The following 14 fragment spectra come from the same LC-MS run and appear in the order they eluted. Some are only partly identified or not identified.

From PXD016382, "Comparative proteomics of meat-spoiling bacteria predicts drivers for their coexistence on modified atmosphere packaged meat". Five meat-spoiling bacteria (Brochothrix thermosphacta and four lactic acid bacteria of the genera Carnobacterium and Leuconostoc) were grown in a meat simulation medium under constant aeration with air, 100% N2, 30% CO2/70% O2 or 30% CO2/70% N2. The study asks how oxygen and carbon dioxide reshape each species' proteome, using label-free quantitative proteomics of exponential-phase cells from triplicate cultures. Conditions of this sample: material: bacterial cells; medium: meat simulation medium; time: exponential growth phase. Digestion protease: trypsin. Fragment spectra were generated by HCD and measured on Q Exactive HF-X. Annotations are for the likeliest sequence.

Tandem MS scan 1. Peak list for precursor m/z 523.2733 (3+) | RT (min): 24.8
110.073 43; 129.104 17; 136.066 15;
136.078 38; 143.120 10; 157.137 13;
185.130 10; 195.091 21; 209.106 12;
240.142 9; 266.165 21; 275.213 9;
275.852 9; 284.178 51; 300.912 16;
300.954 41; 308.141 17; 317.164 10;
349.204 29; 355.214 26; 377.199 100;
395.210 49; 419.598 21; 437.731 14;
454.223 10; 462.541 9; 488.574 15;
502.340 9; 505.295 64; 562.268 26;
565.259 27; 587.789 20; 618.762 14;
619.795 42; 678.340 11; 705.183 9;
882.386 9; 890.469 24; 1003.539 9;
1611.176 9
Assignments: 110.073 is Imm-H; 129.104 is y1-H2O+; 195.091 is b2+; 275.213 is y2+; 502.340 is y4+; 565.259 is b6+; 678.340 is b7+; 890.469 is y8+; 1003.539 is y9+
Sequence: GHQGGQLSDAN[Deamidated]NIKK
Estimated confidence: favoured

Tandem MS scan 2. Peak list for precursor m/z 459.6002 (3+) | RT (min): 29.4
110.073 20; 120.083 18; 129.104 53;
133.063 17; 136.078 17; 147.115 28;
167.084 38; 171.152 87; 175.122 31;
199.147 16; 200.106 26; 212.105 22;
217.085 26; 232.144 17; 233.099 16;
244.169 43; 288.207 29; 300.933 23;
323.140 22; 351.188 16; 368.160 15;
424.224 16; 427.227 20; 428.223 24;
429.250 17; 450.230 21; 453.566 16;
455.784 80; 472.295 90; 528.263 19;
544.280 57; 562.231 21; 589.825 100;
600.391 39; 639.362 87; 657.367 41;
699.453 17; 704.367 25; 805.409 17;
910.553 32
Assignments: 171.152 is a2+; 175.122 is y1+; 199.147 is b2+; 212.105 is int PN; 368.160 is int VNGN[Ammonia-loss]; 455.784 is y8++; 472.295 is y4+; 589.825 is y11++; 600.391 is y5+; 639.362 is y12++; 910.553 is y8+
Sequence: VVNGN[Ammonia-loss]PNVKPVTR
Estimated confidence: outside chance
Alternative assignments: VVN[Ammonia-loss]GNPNVKPVTR (outside chance)
The doubt is over which residue is modified.

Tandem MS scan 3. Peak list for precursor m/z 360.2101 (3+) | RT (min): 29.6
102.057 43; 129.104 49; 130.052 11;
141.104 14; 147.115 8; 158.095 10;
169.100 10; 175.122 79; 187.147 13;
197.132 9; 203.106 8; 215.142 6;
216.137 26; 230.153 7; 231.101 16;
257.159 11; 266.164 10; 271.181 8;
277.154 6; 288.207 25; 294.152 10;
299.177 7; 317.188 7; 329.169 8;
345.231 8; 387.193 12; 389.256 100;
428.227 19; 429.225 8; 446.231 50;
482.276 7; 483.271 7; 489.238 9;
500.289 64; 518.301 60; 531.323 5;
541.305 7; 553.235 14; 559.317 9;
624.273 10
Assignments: 102.057 is Imm-E; 158.095 is y1-NH3+; 175.122 is y1+; 187.147 is int TI-CO; 197.132 is int TI-H2O; 203.106 is int TE-CO; 215.142 is int TI; 216.137 is b2+; 230.153 is int KT; 231.101 is int TE; 271.181 is y2-NH3+; 288.207 is y2+; 299.177 is b3-H2O+; 317.188 is b3+; 389.256 is y3+; 446.231 is b4+; 500.289 is y4-H2O+; 518.301 is y4+; 531.323 is a5+; 541.305 is b5-H2O+; 559.317 is b5+
Sequence: SKTEIETIR selected as M+2
Estimated confidence: secure
Chemical formula: C45H81N13O17
Matched intensity: 71%
Bonds covered: 7 of 8
From protein: DNA topoisomerase 4 subunit A (parC, A0A1D2L5Y2)
Species: Brochothrix thermosphacta
Stretches of unproven order: S1-K2

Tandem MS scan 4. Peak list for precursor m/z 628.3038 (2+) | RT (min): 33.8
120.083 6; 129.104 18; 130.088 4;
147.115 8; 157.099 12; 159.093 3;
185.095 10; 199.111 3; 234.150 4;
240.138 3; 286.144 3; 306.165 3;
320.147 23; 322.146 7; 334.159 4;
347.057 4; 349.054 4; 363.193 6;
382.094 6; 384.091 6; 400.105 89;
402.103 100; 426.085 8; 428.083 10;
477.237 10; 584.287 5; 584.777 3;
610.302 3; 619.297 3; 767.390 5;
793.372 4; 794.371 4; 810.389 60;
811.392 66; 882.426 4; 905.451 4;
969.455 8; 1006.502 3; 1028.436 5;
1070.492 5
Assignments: 129.104 is y1-H2O+; 130.088 is y1-NH3+; 147.115 is y1+; 157.099 is a2+; 185.095 is b2+; 286.144 is b3+; 584.287 is y11++; 767.390 is y7+; 882.426 is y8+; 905.451 is y9-CH4SO+; 969.455 is y9+; 1006.502 is y10-CH4SO+; 1070.492 is y10+
Sequence: SPTSDGTLM[Oxidation]AMK selected as M+1
Estimated confidence: outside chance
Alternative assignments: KVN[Deamidated]QMMSAMSK (outside chance)
Different peptides fit this precursor.

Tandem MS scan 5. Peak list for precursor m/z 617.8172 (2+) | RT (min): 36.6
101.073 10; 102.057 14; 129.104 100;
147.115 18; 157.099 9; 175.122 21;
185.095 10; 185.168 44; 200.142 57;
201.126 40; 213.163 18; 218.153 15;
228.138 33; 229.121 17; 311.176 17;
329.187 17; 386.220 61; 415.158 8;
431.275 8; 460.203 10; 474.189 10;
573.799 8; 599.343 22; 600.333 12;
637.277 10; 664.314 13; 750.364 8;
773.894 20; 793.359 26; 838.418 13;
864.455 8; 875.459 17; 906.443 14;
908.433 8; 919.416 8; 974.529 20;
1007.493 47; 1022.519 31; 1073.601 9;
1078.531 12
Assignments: 102.057 is Imm-E; 129.104 is a1+; 157.099 is b1+; 175.122 is y1+; 200.142 is a2+; 228.138 is b2+; 311.176 is b3-H2O+; 329.187 is b3+; 386.220 is y3+; 664.314 is y5+; 793.359 is y6+; 906.443 is y7+; 1007.493 is y8+; 1078.531 is y9+
Sequence: [Carbamidomethyl]-VATIEYDPNR
Estimated confidence: probable
Chemical formula: C53H83N15O19
Mass error: +16.9 ppm
Matched intensity: 52%
Bonds covered: 7 of 9
From protein: Large ribosomal subunit protein uL2 (rplB, A0A1D2JV97)
Species: Brochothrix thermosphacta
Stretches of unproven order: Y6-D7, P8-N9

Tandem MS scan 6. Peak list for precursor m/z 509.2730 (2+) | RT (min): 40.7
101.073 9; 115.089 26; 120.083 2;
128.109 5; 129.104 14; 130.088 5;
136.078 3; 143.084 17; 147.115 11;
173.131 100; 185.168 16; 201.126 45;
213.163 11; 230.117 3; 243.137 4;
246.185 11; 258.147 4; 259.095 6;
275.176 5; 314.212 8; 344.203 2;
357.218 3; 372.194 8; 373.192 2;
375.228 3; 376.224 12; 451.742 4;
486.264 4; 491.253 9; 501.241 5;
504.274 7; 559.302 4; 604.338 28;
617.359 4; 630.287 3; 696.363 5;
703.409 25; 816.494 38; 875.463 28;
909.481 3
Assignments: 115.089 is a2+; 120.083 is Imm-F; 129.104 is y1-H2O+; 130.088 is y1-NH3+; 143.084 is b2+; 147.115 is y1+; 246.185 is y2+; 357.218 is y3-H2O+; 375.228 is y3+; 486.264 is y4-H2O+; 501.241 is int Q[Ammonia-loss]FIE; 504.274 is y4+; 617.359 is y5+; 875.463 is y7+
Sequence: AAQ[Ammonia-loss]FIEEVK
Estimated confidence: favoured

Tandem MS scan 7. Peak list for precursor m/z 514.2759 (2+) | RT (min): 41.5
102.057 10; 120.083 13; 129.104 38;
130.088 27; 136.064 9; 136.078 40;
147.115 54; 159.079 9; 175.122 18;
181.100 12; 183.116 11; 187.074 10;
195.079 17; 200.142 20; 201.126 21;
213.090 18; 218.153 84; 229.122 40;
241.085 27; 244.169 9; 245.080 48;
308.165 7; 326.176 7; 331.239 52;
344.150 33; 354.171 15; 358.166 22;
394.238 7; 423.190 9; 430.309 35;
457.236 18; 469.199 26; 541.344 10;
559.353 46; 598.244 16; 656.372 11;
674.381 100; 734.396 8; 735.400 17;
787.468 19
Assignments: 102.057 is a1+; 129.104 is y1-H2O+; 130.088 is y1-NH3+; 147.115 is y1+; 200.142 is y2-H2O+; 201.126 is y2-NH3+; 213.090 is a2+; 218.153 is y2+; 229.122 is int LD; 241.085 is b2+; 245.080 is int DE; 326.176 is a3+; 331.239 is y3+; 344.150 is int DEV; 354.171 is b3+; 358.166 is int LDE; 394.238 is y7++; 430.309 is y4+; 457.236 is int LDEV; 469.199 is b4+; 541.344 is y5-H2O+; 559.353 is y5+; 598.244 is b5+; 656.372 is y6-H2O+; 674.381 is y6+; 787.468 is y7+
Sequence: EE[Dehydrated]LDEVIAK
Estimated confidence: uncertain
Alternative assignments: E[Dehydrated]ELDEVIAK (uncertain)
The doubt is over which residue is modified.
From protein: Thioredoxin (trxA, A0A1D2K295)
Species: Brochothrix thermosphacta

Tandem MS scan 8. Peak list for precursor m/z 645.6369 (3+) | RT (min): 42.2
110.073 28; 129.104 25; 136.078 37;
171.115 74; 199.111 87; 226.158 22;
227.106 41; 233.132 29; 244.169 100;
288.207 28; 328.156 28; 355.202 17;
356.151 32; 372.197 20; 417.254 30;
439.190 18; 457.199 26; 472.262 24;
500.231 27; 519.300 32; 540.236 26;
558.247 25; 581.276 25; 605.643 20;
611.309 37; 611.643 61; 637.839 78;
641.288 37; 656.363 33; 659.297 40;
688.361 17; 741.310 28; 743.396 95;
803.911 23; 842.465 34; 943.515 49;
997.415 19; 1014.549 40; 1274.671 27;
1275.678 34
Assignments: 110.073 is Imm-H; 136.078 is Imm-Y; 581.276 is y4+; 741.310 is y5+; 997.415 is y8+
Sequence: INDIC[Carbamidomethyl]HAIANAC[Carbamidomethyl]YENR selected as M+1
Estimated confidence: uncertain

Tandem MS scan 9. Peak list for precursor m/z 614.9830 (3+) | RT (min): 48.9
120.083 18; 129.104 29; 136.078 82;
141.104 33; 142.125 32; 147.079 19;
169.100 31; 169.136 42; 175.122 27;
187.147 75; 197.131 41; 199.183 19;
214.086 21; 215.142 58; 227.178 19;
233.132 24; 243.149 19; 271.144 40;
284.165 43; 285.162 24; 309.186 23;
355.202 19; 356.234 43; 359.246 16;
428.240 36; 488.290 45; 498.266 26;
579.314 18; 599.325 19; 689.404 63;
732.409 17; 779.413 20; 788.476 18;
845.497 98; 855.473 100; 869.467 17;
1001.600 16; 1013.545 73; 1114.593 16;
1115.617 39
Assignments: 120.083 is Imm-F; 136.078 is Imm-Y; 175.122 is y1+; 233.132 is a2+; 359.246 is y3+; 488.290 is y4+; 599.325 is y5-NH3+; 779.413 is y6+
Sequence: PYFKDIADNYQEALR
Estimated confidence: uncertain

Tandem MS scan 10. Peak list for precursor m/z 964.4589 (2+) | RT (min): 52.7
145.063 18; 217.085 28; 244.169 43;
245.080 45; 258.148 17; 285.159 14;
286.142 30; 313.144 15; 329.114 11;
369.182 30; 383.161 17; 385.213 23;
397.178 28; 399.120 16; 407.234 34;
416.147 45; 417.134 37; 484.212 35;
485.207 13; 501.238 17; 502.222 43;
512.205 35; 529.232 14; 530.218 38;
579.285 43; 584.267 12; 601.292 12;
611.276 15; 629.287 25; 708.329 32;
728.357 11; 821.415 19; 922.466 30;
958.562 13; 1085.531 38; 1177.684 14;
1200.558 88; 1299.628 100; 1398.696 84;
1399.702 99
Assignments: 217.085 is a2+; 244.169 is y2+; 245.080 is b2+; 286.142 is int N[Deamidated]GI; 385.213 is int N[Deamidated]GIV; 399.120 is b4-H2O+; 407.234 is y3+; 417.134 is b4+; 502.222 is a5+; 512.205 is b5-H2O+; 530.218 is b5+; 579.285 is y5+; 601.292 is a6+; 611.276 is b6-H2O+; 629.287 is b6+; 708.329 is y6+; 728.357 is b7+; 821.415 is y7+; 922.466 is y8+; 1085.531 is y9+; 1200.558 is y10+; 1299.628 is y11+; 1398.696 is y12+; 1399.702 is y12+ 13C
Sequence: DEN[Deamidated]GIVVDYTIEGDYPK
Estimated confidence: probable
Chemical formula: C85H126N18O33
Mass error: +15.4 ppm
Matched intensity: 76%
Bonds covered: 12 of 16
Stretches of unproven order: D1-E2, N3-G4, G13-D14, P16-K17

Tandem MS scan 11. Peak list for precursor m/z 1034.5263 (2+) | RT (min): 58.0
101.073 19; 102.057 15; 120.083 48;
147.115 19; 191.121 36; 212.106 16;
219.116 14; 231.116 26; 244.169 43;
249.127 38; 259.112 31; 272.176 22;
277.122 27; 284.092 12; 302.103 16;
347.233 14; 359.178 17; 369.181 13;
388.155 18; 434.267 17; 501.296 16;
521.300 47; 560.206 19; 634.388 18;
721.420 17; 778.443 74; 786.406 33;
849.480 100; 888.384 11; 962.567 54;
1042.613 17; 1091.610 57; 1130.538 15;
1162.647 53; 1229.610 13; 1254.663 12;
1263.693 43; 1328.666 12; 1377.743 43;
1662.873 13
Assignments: 102.057 is a1+; 120.083 is Imm-F; 147.115 is y1+; 249.127 is a2+; 259.112 is b2-H2O+; 277.122 is b2+; 284.092 is int EN[Deamidated]G-H2O; 302.103 is int EN[Deamidated]G; 347.233 is y3+; 388.155 is b3-H2O+; 434.267 is y4+; 521.300 is y5+; 560.206 is b5-H2O+; 634.388 is y6+; 721.420 is y7+; 778.443 is y8+; 849.480 is y9+; 888.384 is b8-H2O+; 962.567 is y10+; 1091.610 is y11+; 1162.647 is y12+; 1263.693 is y13+; 1377.743 is y14+; 1662.873 is y17+
Sequence: EFEN[Deamidated]GLNTAEIAGSISSSLK
Estimated confidence: secure
Chemical formula: C88H142N22O35
Mass error: +18.0 ppm
Matched intensity: 71%
Bonds covered: 15 of 19
From protein: Threonine--tRNA ligase (thrS, A0A2X0S0J4)
Species: Brochothrix thermosphacta
Stretches of unproven order: E1-F2, N4-L6, S18-L19

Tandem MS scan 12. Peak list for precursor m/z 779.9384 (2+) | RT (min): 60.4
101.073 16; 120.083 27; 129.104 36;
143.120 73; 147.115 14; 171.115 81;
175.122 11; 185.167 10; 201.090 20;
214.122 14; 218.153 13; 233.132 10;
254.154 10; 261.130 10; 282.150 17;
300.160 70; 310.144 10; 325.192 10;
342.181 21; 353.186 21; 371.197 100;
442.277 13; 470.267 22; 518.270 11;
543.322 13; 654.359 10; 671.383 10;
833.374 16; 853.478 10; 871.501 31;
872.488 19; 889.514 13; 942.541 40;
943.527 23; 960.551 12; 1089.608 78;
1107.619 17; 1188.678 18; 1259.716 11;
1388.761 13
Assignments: none made
Sequence: none found

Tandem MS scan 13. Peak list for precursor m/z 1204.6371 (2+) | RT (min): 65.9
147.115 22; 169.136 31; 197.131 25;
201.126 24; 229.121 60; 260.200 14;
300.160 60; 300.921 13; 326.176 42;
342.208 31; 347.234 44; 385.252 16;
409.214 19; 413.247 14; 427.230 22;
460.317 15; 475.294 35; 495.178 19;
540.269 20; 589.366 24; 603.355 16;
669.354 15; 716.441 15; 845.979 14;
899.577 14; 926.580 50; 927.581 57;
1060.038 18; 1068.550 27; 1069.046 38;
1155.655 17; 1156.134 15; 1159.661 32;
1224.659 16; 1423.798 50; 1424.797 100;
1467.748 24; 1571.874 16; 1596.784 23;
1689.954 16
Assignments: 147.115 is y1+; 260.200 is y2+; 326.176 is int PVE; 347.234 is y3+; 460.317 is y4+; 589.366 is y5+; 669.354 is int PVETIE; 1060.038 is y18-NH3++; 1068.550 is y18++; 1069.046 is y18++ 13C; 1224.659 is y10+; 1467.748 is y12+; 1596.784 is y13+
Sequence: TGIPVETIENETEEYIEISIK selected as M+1
Estimated confidence: probable
Chemical formula: C106H171N23O40
Matched intensity: 29%
Bonds covered: 9 of 20
From protein: DNA-binding protein Spo0J-like (noc, A0A1D2JYU8)
Species: Brochothrix thermosphacta
Stretches of unproven order: T1-I3, P4-I8, N10-E11, T12-I16

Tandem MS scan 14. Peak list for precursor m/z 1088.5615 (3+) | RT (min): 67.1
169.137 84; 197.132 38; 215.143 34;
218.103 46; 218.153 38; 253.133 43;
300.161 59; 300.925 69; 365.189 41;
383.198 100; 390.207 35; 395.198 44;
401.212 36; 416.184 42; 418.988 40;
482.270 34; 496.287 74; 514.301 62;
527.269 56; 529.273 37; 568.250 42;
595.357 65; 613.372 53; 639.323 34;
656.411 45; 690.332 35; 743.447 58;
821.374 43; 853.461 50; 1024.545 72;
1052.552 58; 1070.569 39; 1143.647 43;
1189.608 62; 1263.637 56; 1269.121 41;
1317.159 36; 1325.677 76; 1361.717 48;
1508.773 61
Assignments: 300.161 is b3+; 383.198 is b4-H2O+; 390.207 is y3+; 401.212 is b4+; 496.287 is b5-H2O+; 514.301 is b5+; 527.269 is y4+; 595.357 is b6-H2O+; 690.332 is y5+; 821.374 is y6+; 1052.552 is y18++; 1269.121 is y22++; 1317.159 is y23-NH3++
Sequence: EGITLVLC[Carbamidomethyl]GDTPLLTSDTLSELIMYHNEK selected as M+1
Estimated confidence: uncertain